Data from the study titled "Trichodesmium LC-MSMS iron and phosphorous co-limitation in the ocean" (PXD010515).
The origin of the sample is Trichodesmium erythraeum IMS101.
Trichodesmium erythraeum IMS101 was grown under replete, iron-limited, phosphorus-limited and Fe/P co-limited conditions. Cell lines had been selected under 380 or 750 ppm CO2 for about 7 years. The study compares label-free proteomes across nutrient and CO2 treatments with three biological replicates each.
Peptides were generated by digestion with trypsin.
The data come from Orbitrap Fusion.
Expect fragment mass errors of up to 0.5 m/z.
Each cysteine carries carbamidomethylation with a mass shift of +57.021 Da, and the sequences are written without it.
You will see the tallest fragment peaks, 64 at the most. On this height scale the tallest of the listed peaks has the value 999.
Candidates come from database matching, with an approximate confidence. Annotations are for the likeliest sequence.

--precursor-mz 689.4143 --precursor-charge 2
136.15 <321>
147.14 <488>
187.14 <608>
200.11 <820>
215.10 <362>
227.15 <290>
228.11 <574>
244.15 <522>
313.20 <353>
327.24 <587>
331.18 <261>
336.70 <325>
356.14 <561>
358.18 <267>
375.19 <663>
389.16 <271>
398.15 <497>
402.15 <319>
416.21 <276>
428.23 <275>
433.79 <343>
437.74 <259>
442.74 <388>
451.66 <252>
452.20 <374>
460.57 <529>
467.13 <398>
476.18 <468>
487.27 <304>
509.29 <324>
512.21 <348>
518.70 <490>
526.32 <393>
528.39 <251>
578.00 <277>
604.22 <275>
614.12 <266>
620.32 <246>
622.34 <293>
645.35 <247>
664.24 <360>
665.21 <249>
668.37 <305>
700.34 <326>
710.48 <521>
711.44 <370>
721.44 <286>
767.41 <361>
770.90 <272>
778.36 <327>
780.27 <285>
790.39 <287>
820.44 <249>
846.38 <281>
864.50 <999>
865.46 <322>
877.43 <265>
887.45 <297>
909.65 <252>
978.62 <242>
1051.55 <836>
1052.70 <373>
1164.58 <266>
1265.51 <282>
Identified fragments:
147.14: y1
200.11: a2
227.15: y2-NH3
228.11: b2
244.15: y2
327.24: b3
398.15: b4
452.20: b5-NH3
526.32: y10²⁺
668.37: b7
710.48: y6
820.44: y7-H2O
909.65: y8
978.62: a10
1051.55: y10
1052.70: y10 isotope
Peptide call: NLVAAAKPQLQPK [99%]
Elemental formula: C62H108N18O17
Theoretical neutral mass: 1376.8140 Da
Precursor error: +0.0 ppm
Matched intensity: 31%
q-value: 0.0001
Source protein: NmrA-like (Tery_3457, Q10YX5)
Residues: 165-177
Organism: Trichodesmium erythraeum
Observed mass: 1376.814 Da